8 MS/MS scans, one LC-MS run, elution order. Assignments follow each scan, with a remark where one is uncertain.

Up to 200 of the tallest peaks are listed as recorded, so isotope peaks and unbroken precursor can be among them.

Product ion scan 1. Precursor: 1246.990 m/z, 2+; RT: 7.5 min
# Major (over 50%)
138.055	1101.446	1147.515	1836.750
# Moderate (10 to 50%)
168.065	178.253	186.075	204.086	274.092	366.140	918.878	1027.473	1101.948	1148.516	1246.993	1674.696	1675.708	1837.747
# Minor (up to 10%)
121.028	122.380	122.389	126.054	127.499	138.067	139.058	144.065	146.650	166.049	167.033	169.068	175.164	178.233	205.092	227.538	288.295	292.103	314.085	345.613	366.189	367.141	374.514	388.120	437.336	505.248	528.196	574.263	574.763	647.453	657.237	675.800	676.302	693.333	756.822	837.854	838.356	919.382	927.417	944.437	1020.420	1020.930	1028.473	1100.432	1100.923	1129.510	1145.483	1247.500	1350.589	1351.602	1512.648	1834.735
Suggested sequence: HN(HexNAc3Hex4NeuAc1)STGC(cam)LR, 90%
Bonds covered: 2 of 7; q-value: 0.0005; Species: Homo sapiens
Ions assigned: oxonium HexNAc fragment 138.055, oxonium HexNAc fragment M+1 139.058, oxonium HexNAc fragment 144.065, oxonium HexNAc-2H2O 168.065, oxonium HexNAc-2H2O M+1 169.068, oxonium HexNAc-H2O 186.075, oxonium HexNAc 204.086, oxonium HexNAc M+1 205.092, oxonium NeuAc-H2O 274.092, oxonium NeuAc 292.103, oxonium HexHexNAc 366.140, oxonium HexHexNAc M+1 367.141, y4 505.248, oxonium Hex2HexNAc 528.196, Y1(2+) 574.263, Y1(2+) M+1 574.763, oxonium HexHexNAcNeuAc 657.237, Y2(2+) 675.800, Y2(2+) M+1 676.302, y6 693.333, Y3(2+) 756.822, Y4(2+) 837.854, Y4(2+) M+1 838.356, Y5(2+) 918.878, Y5(2+) M+1 919.382, Y0 944.437, Y1 1147.515, Y1 M+1 1148.516, prec(2+) 1246.993, prec(2+) M+1 1247.500, Y2 1350.589, Y2 M+1 1351.602, Y3 1512.648, Y4 1674.696, Y4 M+1 1675.708, Y5 1836.750, Y5 M+1 1837.747

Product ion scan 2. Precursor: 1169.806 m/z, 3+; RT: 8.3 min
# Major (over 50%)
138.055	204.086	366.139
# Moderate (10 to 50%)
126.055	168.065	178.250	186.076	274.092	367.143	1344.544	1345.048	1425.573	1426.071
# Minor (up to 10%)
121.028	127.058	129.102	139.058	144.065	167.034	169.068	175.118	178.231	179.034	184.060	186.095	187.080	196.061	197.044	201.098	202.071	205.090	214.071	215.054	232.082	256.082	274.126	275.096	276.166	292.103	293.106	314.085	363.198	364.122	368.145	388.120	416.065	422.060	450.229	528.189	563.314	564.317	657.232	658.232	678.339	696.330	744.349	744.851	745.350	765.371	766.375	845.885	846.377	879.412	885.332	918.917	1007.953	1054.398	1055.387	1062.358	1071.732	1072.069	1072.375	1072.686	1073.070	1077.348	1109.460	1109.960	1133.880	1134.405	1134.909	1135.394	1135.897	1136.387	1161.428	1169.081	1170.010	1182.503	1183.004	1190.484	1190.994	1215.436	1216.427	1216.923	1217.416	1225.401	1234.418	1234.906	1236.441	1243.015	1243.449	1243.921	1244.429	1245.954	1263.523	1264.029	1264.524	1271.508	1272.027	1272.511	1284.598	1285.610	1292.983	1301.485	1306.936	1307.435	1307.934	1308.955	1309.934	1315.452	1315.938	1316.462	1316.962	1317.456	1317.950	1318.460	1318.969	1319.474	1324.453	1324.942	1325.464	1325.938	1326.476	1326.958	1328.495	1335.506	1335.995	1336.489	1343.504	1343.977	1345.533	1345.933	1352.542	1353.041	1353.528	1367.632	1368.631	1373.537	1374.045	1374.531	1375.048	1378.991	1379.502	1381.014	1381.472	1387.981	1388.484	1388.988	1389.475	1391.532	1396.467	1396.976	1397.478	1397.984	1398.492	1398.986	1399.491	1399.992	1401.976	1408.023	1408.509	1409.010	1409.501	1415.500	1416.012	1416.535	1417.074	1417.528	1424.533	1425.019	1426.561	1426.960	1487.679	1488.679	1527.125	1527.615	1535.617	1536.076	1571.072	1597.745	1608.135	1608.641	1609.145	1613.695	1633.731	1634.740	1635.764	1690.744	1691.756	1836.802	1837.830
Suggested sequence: YKN(HexNAc4Hex6Fuc1NeuAc1)NSDISSTR at M+1, 90%
Bonds covered: 8 of 10; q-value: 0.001; Species: Homo sapiens
Ions assigned: oxonium HexNAc fragment 138.055, oxonium HexNAc fragment M+1 139.058, oxonium HexNAc fragment 144.065, oxonium HexNAc-2H2O 168.065, oxonium HexNAc-2H2O M+1 169.068, y1 175.118, oxonium HexNAc-H2O 186.076, oxonium HexNAc-H2O M+1 187.080, oxonium HexNAc 204.086, oxonium HexNAc M+1 205.090, oxonium NeuAc-H2O 274.092, oxonium NeuAc-H2O M+1 275.096, y2 276.166, oxonium NeuAc 292.103, oxonium NeuAc M+1 293.106, y3 363.198, oxonium HexHexNAc 366.139, oxonium HexHexNAc M+1 367.143, oxonium HexHexNAc M+2 368.145, y4 450.229, oxonium Hex2HexNAc 528.189, y5 563.314, y5 M+1 564.317, oxonium HexHexNAcNeuAc 657.232, oxonium HexHexNAcNeuAc M+1 658.232, y6 678.339, Y1(2+) 744.349, Y1(2+) M+1 744.851, Y1(2+) M+2 745.350, y7 765.371, y7 M+1 766.375, Y2(2+) 845.885, y8 879.412, Y2+Fuc(2+) 918.917, Y1 1487.679, Y1 M+1 1488.679

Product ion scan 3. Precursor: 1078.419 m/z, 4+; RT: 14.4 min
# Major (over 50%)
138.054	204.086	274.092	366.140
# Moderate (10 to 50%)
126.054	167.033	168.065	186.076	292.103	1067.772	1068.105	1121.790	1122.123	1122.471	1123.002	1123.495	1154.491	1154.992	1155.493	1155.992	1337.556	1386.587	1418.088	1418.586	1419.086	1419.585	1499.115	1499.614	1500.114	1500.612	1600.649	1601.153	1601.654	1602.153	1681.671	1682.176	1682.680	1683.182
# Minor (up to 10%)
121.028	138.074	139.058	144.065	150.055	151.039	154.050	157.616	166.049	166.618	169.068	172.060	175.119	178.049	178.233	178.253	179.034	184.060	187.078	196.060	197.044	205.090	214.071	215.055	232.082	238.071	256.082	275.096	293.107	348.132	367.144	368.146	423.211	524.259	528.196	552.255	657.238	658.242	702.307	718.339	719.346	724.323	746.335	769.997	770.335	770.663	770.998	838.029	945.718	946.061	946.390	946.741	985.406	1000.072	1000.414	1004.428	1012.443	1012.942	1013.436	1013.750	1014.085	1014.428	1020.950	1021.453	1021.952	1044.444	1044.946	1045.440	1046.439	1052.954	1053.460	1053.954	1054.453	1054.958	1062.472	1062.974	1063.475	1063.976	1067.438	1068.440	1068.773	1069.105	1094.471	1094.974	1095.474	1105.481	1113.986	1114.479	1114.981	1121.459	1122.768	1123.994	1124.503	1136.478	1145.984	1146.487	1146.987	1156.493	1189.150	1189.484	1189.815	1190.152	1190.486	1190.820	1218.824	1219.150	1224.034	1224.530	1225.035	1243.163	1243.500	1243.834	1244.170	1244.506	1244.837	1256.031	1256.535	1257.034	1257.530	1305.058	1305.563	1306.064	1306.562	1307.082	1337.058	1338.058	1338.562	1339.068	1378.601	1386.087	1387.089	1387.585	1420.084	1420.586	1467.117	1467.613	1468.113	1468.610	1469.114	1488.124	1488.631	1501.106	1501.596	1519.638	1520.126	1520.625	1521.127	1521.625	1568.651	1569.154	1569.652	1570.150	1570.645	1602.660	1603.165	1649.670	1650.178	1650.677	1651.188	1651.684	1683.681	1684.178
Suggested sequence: RHEEGHM(ox)LN(HexNAc4Hex5NeuAc2)C(cam)TC(cam)FGQGR at M+1, 90%
Bonds covered: 6 of 16; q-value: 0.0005; Species: Homo sapiens
Ions assigned: oxonium HexNAc fragment 138.054, oxonium HexNAc fragment M+1 139.058, oxonium HexNAc fragment 144.065, oxonium HexNAc-2H2O 168.065, oxonium HexNAc-2H2O M+1 169.068, y1 175.119, oxonium HexNAc-H2O 186.076, oxonium HexNAc-H2O M+1 187.078, oxonium HexNAc 204.086, oxonium HexNAc M+1 205.090, oxonium NeuAc-H2O 274.092, oxonium NeuAc-H2O M+1 275.096, oxonium NeuAc 292.103, oxonium NeuAc M+1 293.107, oxonium HexHexNAc 366.140, oxonium HexHexNAc M+1 367.144, oxonium HexHexNAc M+2 368.146, b3 423.211, a4 524.259, oxonium Hex2HexNAc 528.196, b4 552.255, oxonium HexHexNAcNeuAc 657.238, oxonium HexHexNAcNeuAc M+1 658.242, Y0(3+) 702.307, a6 718.339, a6 M+1 719.346, y6 724.323, b6 746.335, Y1(3+) 769.997, Y1(3+) M+1 770.335, Y1(3+) M+2 770.663, Y1(3+) M+3 770.998, Y4(3+) 945.718, y8 985.406, Y0(2+) 1052.954, Y0(2+) M+1 1053.460, Y0(2+) M+2 1053.954, Y0(2+) M+3 1054.453, Y1(2+) 1154.491, Y1(2+) M+1 1154.992, Y1(2+) M+2 1155.493, Y1(2+) M+3 1155.992, Y2(2+) 1256.031, Y2(2+) M+1 1256.535, Y2(2+) M+2 1257.034, Y2(2+) M+3 1257.530, Y3(2+) 1337.058, Y3(2+) M+1 1337.556, Y3(2+) M+2 1338.058, Y3(2+) M+3 1338.562, Y4(2+) 1418.088, Y4(2+) M+1 1418.586, Y4(2+) M+2 1419.086, Y4(2+) M+3 1419.585, Y5(2+) 1499.115, Y5(2+) M+1 1499.614, Y5(2+) M+2 1500.114, Y5(2+) M+3 1500.612

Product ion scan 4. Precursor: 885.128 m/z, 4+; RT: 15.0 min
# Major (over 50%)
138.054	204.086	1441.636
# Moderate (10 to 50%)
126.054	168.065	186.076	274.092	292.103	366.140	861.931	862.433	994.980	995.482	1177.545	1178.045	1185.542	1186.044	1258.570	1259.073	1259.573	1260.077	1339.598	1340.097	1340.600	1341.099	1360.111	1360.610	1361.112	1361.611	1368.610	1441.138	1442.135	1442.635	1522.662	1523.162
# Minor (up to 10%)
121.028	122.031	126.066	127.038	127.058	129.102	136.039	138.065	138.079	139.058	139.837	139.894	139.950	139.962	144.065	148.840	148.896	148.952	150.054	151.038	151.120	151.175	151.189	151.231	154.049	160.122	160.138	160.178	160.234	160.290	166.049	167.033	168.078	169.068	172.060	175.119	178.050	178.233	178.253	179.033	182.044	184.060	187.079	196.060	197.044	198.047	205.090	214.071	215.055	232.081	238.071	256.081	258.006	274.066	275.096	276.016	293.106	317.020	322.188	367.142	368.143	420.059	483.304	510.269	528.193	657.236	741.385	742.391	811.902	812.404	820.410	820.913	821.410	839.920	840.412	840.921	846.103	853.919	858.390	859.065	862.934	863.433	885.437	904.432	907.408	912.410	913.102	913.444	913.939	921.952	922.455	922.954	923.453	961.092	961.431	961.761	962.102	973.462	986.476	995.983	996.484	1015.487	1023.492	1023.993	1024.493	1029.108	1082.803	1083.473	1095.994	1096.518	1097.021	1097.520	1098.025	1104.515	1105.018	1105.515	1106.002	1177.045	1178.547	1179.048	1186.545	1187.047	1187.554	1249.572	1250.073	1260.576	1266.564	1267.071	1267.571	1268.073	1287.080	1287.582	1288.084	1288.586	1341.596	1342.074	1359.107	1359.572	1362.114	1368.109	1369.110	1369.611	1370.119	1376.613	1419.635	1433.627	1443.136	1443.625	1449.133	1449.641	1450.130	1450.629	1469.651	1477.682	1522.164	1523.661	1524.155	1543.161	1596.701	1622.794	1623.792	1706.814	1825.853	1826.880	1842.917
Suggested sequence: TKPREEQFN(HexNAc4Hex4Fuc1NeuAc1)STFR, 90%
Bonds covered: 4 of 12; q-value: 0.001; Species: Homo sapiens
Ions assigned: oxonium HexNAc fragment 138.054, oxonium HexNAc fragment M+1 139.058, oxonium HexNAc fragment 144.065, oxonium HexNAc-2H2O 168.065, oxonium HexNAc-2H2O M+1 169.068, y1 175.119, oxonium HexNAc-H2O 186.076, oxonium HexNAc-H2O M+1 187.079, oxonium HexNAc 204.086, oxonium HexNAc M+1 205.090, oxonium NeuAc-H2O 274.092, oxonium NeuAc-H2O M+1 275.096, oxonium NeuAc 292.103, oxonium NeuAc M+1 293.106, y2 322.188, oxonium HexHexNAc 366.140, oxonium HexHexNAc M+1 367.142, oxonium HexHexNAc M+2 368.143, y4 510.269, oxonium Hex2HexNAc 528.193, oxonium HexHexNAcNeuAc 657.236, b6 741.385, b6 M+1 742.391, Y0(2+) 820.410, Y0(2+) M+1 820.913, Y0(2+) M+2 821.410, Y1(2+) 921.952, Y1(2+) M+1 922.455, Y1(2+) M+2 922.954, Y1(2+) M+3 923.453, Y1+Fuc(2+) 994.980, Y1+Fuc(2+) M+1 995.482, Y1+Fuc(2+) M+2 995.983, Y1+Fuc(2+) M+3 996.484, Y2(2+) 1023.492, Y2(2+) M+1 1023.993, Y2(2+) M+2 1024.493, Y2+Fuc(2+) 1096.518, Y2+Fuc(2+) M+1 1097.021, Y2+Fuc(2+) M+2 1097.520, Y2+Fuc(2+) M+3 1098.025, Y3(2+) 1104.515, Y3(2+) M+1 1105.018, Y3(2+) M+2 1105.515, Y4(2+) 1185.542, Y4(2+) M+1 1186.044, Y4(2+) M+2 1186.545, Y4(2+) M+3 1187.047, Y5(2+) 1266.564, Y5(2+) M+1 1267.071, Y5(2+) M+2 1267.571, Y5(2+) M+3 1268.073

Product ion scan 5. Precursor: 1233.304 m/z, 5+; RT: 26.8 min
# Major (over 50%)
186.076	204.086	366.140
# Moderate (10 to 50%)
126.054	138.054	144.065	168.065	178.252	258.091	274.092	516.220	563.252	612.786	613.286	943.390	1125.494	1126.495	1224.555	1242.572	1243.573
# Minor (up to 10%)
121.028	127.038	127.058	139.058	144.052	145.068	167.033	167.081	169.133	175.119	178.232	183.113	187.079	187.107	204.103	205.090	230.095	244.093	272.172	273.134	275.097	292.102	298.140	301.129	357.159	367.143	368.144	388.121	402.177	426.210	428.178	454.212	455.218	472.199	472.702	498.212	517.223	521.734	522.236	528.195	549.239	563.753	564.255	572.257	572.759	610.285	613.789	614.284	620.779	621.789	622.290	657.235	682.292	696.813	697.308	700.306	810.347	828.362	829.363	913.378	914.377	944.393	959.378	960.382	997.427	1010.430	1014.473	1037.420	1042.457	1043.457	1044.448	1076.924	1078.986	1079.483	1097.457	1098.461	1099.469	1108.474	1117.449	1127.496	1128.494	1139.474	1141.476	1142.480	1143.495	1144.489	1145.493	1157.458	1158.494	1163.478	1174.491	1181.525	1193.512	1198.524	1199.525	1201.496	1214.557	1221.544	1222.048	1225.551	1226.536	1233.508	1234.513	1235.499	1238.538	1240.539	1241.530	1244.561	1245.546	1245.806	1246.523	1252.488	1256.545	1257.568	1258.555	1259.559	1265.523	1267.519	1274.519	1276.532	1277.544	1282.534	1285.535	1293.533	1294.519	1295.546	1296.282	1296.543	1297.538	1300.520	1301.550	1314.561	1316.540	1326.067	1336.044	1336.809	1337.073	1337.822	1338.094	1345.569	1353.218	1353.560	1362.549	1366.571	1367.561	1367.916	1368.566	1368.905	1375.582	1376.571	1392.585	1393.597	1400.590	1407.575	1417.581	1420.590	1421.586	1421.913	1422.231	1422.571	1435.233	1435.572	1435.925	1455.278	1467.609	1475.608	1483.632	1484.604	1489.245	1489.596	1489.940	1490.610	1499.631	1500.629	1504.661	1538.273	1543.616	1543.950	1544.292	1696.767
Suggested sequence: unassigned

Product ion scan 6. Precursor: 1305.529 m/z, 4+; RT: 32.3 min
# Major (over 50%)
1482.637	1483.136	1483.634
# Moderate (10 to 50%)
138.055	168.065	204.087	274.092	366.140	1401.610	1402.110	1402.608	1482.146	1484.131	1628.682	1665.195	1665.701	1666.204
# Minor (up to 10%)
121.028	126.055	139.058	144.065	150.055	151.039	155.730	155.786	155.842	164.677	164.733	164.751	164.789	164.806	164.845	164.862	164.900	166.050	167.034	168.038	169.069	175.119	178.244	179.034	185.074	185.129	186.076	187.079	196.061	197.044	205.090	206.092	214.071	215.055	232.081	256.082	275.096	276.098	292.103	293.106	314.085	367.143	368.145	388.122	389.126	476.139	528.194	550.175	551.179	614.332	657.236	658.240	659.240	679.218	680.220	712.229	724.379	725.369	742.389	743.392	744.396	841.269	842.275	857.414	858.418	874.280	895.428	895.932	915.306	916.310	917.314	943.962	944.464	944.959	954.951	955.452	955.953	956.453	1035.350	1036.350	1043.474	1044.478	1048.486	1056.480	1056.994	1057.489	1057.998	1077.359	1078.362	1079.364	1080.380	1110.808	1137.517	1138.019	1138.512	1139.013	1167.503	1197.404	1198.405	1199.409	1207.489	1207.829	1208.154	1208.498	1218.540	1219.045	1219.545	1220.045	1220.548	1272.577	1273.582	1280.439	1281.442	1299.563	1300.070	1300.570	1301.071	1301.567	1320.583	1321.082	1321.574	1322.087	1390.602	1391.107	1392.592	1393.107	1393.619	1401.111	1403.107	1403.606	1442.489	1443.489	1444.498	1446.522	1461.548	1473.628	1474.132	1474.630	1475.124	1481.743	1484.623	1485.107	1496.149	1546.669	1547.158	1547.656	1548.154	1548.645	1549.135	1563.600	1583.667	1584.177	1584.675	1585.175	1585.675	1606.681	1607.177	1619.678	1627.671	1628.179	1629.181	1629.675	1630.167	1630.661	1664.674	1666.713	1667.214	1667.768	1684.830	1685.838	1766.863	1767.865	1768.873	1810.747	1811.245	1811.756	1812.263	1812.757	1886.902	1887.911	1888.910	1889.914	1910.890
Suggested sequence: unknown

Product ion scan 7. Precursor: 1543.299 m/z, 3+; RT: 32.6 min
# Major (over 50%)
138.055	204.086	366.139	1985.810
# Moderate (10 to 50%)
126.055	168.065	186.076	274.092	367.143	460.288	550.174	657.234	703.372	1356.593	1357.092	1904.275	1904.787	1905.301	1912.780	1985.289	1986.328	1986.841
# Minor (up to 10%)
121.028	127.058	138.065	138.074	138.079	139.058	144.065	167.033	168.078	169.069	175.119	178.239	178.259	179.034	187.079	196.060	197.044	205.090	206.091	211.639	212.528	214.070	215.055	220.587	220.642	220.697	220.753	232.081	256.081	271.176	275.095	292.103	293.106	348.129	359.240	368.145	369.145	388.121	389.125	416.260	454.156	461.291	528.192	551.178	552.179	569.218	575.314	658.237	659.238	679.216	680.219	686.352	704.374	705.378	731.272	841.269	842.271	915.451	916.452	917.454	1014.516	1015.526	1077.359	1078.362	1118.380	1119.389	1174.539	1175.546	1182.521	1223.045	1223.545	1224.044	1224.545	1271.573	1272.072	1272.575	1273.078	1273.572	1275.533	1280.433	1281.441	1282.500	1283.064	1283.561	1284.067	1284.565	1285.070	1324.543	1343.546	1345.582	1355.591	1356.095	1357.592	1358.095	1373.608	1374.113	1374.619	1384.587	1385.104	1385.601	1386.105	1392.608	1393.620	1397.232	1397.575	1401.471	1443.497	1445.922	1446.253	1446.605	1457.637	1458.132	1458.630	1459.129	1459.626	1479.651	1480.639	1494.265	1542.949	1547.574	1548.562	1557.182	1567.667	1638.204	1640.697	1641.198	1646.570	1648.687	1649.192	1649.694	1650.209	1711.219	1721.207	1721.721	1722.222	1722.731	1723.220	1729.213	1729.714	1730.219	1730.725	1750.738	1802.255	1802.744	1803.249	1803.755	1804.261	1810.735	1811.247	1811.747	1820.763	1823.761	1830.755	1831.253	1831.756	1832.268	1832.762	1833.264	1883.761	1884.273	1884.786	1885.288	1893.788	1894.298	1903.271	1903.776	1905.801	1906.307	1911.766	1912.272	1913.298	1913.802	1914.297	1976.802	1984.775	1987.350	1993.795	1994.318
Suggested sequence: unknown

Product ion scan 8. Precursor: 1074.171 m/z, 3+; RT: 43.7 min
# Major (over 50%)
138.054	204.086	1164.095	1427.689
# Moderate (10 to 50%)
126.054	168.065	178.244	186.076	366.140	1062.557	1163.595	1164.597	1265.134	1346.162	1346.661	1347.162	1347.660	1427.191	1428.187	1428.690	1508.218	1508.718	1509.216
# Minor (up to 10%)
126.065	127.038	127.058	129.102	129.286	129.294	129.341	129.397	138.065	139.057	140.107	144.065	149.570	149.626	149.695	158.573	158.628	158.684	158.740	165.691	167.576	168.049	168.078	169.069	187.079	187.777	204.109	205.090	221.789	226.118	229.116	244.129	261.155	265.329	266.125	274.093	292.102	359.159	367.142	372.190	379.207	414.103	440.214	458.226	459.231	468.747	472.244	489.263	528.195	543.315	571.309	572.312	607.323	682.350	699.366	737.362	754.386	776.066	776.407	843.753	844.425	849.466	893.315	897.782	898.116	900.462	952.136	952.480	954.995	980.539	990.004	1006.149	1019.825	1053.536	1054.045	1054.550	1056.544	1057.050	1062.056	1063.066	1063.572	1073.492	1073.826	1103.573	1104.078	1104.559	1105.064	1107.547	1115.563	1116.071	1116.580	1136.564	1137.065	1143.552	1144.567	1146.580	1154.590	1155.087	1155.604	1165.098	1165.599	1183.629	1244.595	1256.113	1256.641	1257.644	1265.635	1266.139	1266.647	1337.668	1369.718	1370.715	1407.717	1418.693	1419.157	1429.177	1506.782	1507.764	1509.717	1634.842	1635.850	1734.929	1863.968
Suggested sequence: VDKDLQSLEDILHQVENK, glycosylated (about 1095 Da of glycan, composition uncertain), taking the precursor as the M+2 isotope peak, 90%
Ions assigned: y1-H2O 129.102, oxonium HexNAc fragment 138.054, oxonium HexNAc fragment M+1 139.057, oxonium HexNAc fragment 144.065, oxonium HexNAc-2H2O 168.065, oxonium HexNAc-2H2O M+1 169.069, oxonium HexNAc-H2O 186.076, oxonium HexNAc-H2O M+1 187.079, oxonium HexNAc 204.086, oxonium HexNAc M+1 205.090, internal DL 229.116, y2-NH3 244.129, y2 261.155, internal HQ 266.125, internal DKD 359.159, oxonium HexHexNAc 366.140, oxonium HexHexNAc M+1 367.142, y3-H2O 372.190, internal LHQ 379.207, b4-H2O 440.214, b4 458.226, b4 M+1 459.231, y4 489.263, oxonium Hex2HexNAc 528.195, a5 543.315, b5 571.309, b5 M+1 572.312, b6-NH3 682.350, b6 699.366, y6-NH3 737.362, y6 754.386, Y1(3+) 776.066, Y1(3+) M+1 776.407, Y2(3+) 843.753, y7-H2O 849.466, Y3(3+) 897.782, Y3(3+) M+1 898.116, y16(2+) 954.995, y8 980.539, Y0(2+) 1062.056, Y0(2+) M+1 1062.557, Y0(2+) M+2 1063.066, Y0(2+) M+3 1063.572, a10 1115.563, b10 1143.552, Y1(2+) 1163.595, Y1(2+) M+1 1164.095, Y1(2+) M+2 1164.597, Y1(2+) M+3 1165.098, b11 1256.641, b11 M+1 1257.644, Y2(2+) 1265.134, Y2(2+) M+1 1265.635, Y2(2+) M+2 1266.139, Y2(2+) M+3 1266.647, Y3(2+) 1346.162, Y3(2+) M+1 1346.661, Y3(2+) M+2 1347.162, Y3(2+) M+3 1347.660, b12 1369.718, b12 M+1 1370.715, y12-NH3 1407.717, Y4(2+) 1427.191, Y4(2+) M+1 1427.689, Y4(2+) M+2 1428.187, Y4(2+) M+3 1428.690, b13 1506.782, Y5(2+) 1508.218, Y5(2+) M+1 1508.718, Y5(2+) M+2 1509.216, Y5(2+) M+3 1509.717, b14 1634.842, b14 M+1 1635.850

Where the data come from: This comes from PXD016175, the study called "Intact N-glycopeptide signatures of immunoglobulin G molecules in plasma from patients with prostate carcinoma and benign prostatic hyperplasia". Sample: Homo sapiens. The study asks whether site-specific intact N-glycopeptide profiles of plasma immunoglobulin G can tell prostate carcinoma apart from benign prostatic hyperplasia before surgery. Purified plasma IgG from patients in each group was digested, enriched for glycopeptides and analysed by label-free LC-MS/MS, giving subclass- and site-specific quantification. Digestion of the proteins employed trypsin. Peptides were fragmented with HCD and the spectra were recorded on Orbitrap Fusion Lumos.